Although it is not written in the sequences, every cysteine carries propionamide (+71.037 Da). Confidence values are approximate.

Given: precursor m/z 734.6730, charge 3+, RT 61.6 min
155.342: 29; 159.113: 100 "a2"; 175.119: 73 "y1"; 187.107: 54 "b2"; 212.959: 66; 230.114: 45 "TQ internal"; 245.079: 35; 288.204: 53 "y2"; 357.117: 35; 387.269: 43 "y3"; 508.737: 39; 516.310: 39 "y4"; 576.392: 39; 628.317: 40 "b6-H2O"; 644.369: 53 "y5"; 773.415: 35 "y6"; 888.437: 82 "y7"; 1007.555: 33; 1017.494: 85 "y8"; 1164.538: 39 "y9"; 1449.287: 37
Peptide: SVTQMVM[+15.9949]GSTFEDEQEVIR, about even, 50%; alternatively SVTQM[+15.9949]VMGSTFEDEQEVIR, about even, 50%
The peaks do not settle the modification site.
Protein: Cytochrome P450 20A1 (CYP20A1, Q5E980); Location: 175-193; Organism: Bos taurus; Neutral mass: 2200.997 Da

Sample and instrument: The sample was taken from Bos taurus. The sample: strain: German Holstein; material: kidney cortex and medulla; medium: total mixed ration, 15% crude protein. Protein cleavage by trypsin. The spectra were recorded on Q Exactive HF.